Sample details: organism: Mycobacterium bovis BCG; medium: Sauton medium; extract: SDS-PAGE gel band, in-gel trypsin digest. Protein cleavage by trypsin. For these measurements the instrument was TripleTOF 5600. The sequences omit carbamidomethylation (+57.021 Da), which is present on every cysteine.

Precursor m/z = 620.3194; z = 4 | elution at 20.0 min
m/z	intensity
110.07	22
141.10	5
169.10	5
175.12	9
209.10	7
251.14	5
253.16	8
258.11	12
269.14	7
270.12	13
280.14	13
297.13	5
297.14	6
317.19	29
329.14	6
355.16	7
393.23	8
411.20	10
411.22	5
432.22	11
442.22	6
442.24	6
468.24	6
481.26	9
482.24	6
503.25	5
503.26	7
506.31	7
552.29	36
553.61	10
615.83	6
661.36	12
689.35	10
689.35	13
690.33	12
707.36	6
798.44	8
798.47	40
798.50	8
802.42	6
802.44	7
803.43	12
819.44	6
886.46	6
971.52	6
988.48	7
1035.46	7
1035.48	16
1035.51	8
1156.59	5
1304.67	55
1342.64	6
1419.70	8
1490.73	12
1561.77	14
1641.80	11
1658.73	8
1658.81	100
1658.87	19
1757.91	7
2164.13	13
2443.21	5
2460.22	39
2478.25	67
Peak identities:
175.12 → y1
317.19 → y3
432.22 → y4
503.26 → y5
1035.48 → y10
1304.67 → y12
1419.70 → y13
1490.73 → y14
1561.77 → y15
1658.81 → y16
553.61 → y16+++
886.46 → y17++
2164.13 → y21
707.36 → b6
1641.80 → y16-NH3
297.14 → b2-H2O
411.20 → b3-NH3
481.26 → b4-H2O
482.24 → b4-NH3
552.29 → b5-H2O
689.35 → b6-H2O
690.33 → b6-NH3
802.44 → b7-H2O
803.43 → b7-NH3
971.52 → b9-NH3
1156.59 → b11-H2O
1757.91 → b16-NH3
615.83 → parent-H2O++++
2478.25 → parent
141.10 → int PA-CO
169.10 → int PA
209.10 → int AH
280.14 → int AAH
355.16 → int PAAD
393.23 → int LAAH
468.24 → int PAADL
110.07 → immonium H
Match: QWLAAHLPAADLRPAYSNADAAR (0.99)
Elemental formula: C110H168N34O32; Theoretical neutral mass: 2477.2564 Da; Mass error: -3.2 ppm; Explained intensity: 68%; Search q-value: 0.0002
Another precursor seems to contribute: AADALPIEQIAK, charge 2, m/z 620.35; its peaks: b3 258.11, b4 329.14, b5 442.24, y7 798.47